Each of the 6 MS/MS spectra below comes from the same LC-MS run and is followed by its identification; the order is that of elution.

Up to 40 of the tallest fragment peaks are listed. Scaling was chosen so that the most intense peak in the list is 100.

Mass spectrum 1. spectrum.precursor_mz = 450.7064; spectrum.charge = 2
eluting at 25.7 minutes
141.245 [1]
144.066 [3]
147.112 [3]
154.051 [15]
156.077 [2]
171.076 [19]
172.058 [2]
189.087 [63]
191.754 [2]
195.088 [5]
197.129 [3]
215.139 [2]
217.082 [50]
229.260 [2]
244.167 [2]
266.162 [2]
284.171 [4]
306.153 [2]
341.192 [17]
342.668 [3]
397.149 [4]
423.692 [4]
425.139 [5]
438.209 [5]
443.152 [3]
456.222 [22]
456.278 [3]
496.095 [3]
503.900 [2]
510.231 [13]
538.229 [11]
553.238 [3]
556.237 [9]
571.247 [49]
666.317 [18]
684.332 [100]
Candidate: SELDDGHK (very strong, 99%)
Modified residues: none
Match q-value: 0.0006
Precursor neutral mass: 899.398 Da
Order not fixed by the main ion series: S1-E2
Fragment matches:
141.245 [1] ?
144.066 [3] ?
147.112 [3] y1
154.051 [15] ?
156.077 [2] ?
171.076 [19] ?
172.058 [2] ?
189.087 [63] a2
191.754 [2] ?
195.088 [5] internal-GH
197.129 [3] ?
215.139 [2] ?
217.082 [50] b2
229.260 [2] ?
244.167 [2] ?
266.162 [2] y2-H2O
284.171 [4] y2
306.153 [2] ?
341.192 [17] y3
342.668 [3] y6(2+)
397.149 [4] ?
423.692 [4] ?
425.139 [5] internal-DDGH
438.209 [5] y4-H2O
443.152 [3] ?
456.222 [22] y4
456.278 [3] ?
496.095 [3] ?
503.900 [2] ?
510.231 [13] ?
538.229 [11] ?
553.238 [3] y5-H2O
556.237 [9] ?
571.247 [49] y5
666.317 [18] y6-H2O
684.332 [100] y6

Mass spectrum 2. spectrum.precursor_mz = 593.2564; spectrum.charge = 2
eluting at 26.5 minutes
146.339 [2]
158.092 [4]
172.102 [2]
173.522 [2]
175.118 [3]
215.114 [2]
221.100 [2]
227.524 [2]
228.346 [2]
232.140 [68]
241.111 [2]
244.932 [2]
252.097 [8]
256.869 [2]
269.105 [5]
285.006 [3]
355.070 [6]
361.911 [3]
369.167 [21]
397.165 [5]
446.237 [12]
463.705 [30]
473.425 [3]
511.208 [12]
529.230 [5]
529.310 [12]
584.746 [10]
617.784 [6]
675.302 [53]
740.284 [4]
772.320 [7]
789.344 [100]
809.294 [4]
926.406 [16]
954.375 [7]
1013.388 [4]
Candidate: GAMHNGGDVDGR (very strong, 99%)
Modified residues: none
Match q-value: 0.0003
Precursor neutral mass: 1184.498 Da
Order not fixed by the main ion series: G1-A2, G6-D8, V9-D10
Fragment matches:
146.339 [2] ?
158.092 [4] y1-NH3
172.102 [2] ?
173.522 [2] ?
175.118 [3] y1
215.114 [2] y2-NH3
221.100 [2] ?
227.524 [2] ?
228.346 [2] ?
232.140 [68] y2
241.111 [2] internal-MH-CO
244.932 [2] ?
252.097 [8] ?
256.869 [2] ?
269.105 [5] internal-MH
285.006 [3] ?
355.070 [6] ?
361.911 [3] ?
369.167 [21] a4
397.165 [5] b4
446.237 [12] y4
463.705 [30] y9(2+)
473.425 [3] ?
511.208 [12] b5
529.230 [5] y10(2+)
529.310 [12] ?
584.746 [10] precursor-NH3(2+)
617.784 [6] ?
675.302 [53] y7
740.284 [4] b8
772.320 [7] y8-NH3
789.344 [100] y8
809.294 [4] ?
926.406 [16] y9
954.375 [7] b10
1013.388 [4] ?

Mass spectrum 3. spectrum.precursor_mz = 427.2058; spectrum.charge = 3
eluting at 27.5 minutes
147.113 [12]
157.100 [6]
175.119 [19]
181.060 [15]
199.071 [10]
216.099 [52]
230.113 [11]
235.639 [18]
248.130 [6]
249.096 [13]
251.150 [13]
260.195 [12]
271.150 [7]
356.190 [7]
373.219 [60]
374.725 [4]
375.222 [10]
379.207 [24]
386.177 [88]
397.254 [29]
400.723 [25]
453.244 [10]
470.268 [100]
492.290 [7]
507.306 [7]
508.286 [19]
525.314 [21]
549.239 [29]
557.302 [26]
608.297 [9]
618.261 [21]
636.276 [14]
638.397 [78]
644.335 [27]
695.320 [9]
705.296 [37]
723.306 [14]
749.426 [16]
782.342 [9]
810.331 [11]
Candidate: RNDYSSSPPTR (very strong, 99%)
Modified residues: none
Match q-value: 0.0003
Precursor neutral mass: 1278.596 Da
Order not fixed by the main ion series: R1-N2, P9-T10
Fragment matches:
147.113 [12] ?
157.100 [6] ?
175.119 [19] y1
181.060 [15] ?
199.071 [10] ?
216.099 [52] ?
230.113 [11] ?
235.639 [18] y4(2+)
248.130 [6] ?
249.096 [13] ?
251.150 [13] ?
260.195 [12] ?
271.150 [7] b2
356.190 [7] y3-NH3
373.219 [60] y3
374.725 [4] ?
375.222 [10] ?
379.207 [24] ?
386.177 [88] b3
397.254 [29] ?
400.723 [25] ?
453.244 [10] y4-NH3
470.268 [100] y4
492.290 [7] ?
507.306 [7] ?
508.286 [19] ?
525.314 [21] ?
549.239 [29] b4
557.302 [26] y5
608.297 [9] ?
618.261 [21] b5-H2O
636.276 [14] b5
638.397 [78] ?
644.335 [27] y6
695.320 [9] ?
705.296 [37] b6-H2O
723.306 [14] b6
749.426 [16] ?
782.342 [9] a7
810.331 [11] b7

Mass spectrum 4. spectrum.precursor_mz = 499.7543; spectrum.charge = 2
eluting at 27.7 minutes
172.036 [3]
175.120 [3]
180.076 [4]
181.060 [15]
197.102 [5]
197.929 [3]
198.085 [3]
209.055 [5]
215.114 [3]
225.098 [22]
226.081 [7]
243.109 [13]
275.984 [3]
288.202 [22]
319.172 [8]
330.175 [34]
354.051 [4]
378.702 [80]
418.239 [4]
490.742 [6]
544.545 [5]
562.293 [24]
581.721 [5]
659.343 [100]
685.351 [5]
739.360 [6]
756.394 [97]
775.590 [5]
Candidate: QNPPGSVSGR (very strong, 99%)
Modified residues: none
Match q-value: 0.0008
Precursor neutral mass: 997.494 Da
Order not fixed by the main ion series: Q1-N2, G5-S6, S8-G9
Fragment matches:
172.036 [3] ?
175.120 [3] y1
180.076 [4] ?
181.060 [15] ?
197.102 [5] ?
197.929 [3] ?
198.085 [3] ?
209.055 [5] ?
215.114 [3] a2
225.098 [22] b2-H2O
226.081 [7] b2-NH3
243.109 [13] b2
275.984 [3] ?
288.202 [22] ?
319.172 [8] y3
330.175 [34] y7(2+)
354.051 [4] ?
378.702 [80] y8(2+)
418.239 [4] y4
490.742 [6] precursor-H2O(2+)
544.545 [5] ?
562.293 [24] y6
581.721 [5] ?
659.343 [100] y7
685.351 [5] ?
739.360 [6] ?
756.394 [97] y8
775.590 [5] ?

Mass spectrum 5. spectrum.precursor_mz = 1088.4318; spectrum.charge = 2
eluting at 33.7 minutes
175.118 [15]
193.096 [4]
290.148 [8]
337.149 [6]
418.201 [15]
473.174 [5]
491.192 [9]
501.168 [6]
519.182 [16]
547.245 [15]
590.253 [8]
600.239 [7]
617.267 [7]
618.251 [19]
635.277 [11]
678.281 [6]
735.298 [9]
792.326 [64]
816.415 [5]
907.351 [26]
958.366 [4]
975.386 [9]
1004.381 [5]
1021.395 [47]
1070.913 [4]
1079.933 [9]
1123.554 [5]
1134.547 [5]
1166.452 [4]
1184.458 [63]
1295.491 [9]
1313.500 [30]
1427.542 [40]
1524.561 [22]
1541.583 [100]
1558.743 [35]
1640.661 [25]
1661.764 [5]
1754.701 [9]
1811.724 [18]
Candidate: GSGYGNVNNEYNDGGMEQDR (very strong, 99%)
Modified residues: none
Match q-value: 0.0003
Precursor neutral mass: 2174.849 Da
Order not fixed by the main ion series: G1-Y4
Fragment matches:
175.118 [15] y1
193.096 [4] ?
290.148 [8] y2
337.149 [6] ?
418.201 [15] y3
473.174 [5] ?
491.192 [9] ?
501.168 [6] ?
519.182 [16] b6-NH3
547.245 [15] y4
590.253 [8] ?
600.239 [7] ?
617.267 [7] b7-H2O
618.251 [19] b7-NH3
635.277 [11] b7
678.281 [6] y5
735.298 [9] y6
792.326 [64] y7
816.415 [5] ?
907.351 [26] y8
958.366 [4] ?
975.386 [9] b10-NH3
1004.381 [5] y9-NH3
1021.395 [47] y9
1070.913 [4] ?
1079.933 [9] ?
1123.554 [5] ?
1134.547 [5] ?
1166.452 [4] y10-H2O
1184.458 [63] y10
1295.491 [9] y11-H2O
1313.500 [30] y11
1427.542 [40] y12
1524.561 [22] y13-NH3
1541.583 [100] y13
1558.743 [35] ?
1640.661 [25] y14
1661.764 [5] ?
1754.701 [9] y15
1811.724 [18] y16

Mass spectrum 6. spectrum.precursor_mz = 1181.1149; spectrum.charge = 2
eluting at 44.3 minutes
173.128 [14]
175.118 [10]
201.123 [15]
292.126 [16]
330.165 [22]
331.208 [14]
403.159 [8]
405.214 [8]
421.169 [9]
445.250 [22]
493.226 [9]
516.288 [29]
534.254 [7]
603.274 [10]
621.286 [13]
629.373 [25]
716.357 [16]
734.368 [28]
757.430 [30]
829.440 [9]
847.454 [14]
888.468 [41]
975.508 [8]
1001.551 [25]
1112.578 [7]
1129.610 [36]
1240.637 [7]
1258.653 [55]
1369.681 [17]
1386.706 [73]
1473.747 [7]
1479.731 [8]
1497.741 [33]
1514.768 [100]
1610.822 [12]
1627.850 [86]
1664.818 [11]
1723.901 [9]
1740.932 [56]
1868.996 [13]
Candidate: SLEYQLLQQEQLMQLANGVR (very strong, 99%)
Modified residues: none
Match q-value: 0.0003
Precursor neutral mass: 2360.215 Da
Order not fixed by the main ion series: S1-L2, G18-V19
Fragment matches:
173.128 [14] a2
175.118 [10] y1
201.123 [15] b2
292.126 [16] internal-YQ
330.165 [22] b3
331.208 [14] y3
403.159 [8] internal-EYQ-H2O
405.214 [8] internal-YQL
421.169 [9] internal-EYQ
445.250 [22] y4
493.226 [9] b4
516.288 [29] y5
534.254 [7] internal-LEYQ
603.274 [10] b5-H2O
621.286 [13] b5
629.373 [25] y6
716.357 [16] b6-H2O
734.368 [28] b6
757.430 [30] y7
829.440 [9] b7-H2O
847.454 [14] b7
888.468 [41] y8
975.508 [8] b8
1001.551 [25] y9
1112.578 [7] y10-NH3
1129.610 [36] y10
1240.637 [7] y11-H2O
1258.653 [55] y11
1369.681 [17] y12-NH3
1386.706 [73] y12
1473.747 [7] b12
1479.731 [8] ?
1497.741 [33] y13-NH3
1514.768 [100] y13
1610.822 [12] y14-NH3
1627.850 [86] y14
1664.818 [11] ?
1723.901 [9] y15-NH3
1740.932 [56] y15
1868.996 [13] y16

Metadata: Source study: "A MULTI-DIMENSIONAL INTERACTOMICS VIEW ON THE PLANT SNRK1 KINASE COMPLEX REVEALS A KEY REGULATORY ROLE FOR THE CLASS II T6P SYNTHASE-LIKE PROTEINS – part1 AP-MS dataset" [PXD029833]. The biological source of the sample is Arabidopsis thaliana. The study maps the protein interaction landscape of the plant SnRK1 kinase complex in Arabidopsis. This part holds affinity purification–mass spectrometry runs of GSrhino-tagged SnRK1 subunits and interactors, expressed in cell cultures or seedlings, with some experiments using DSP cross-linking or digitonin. Cleavage enzyme: trypsin.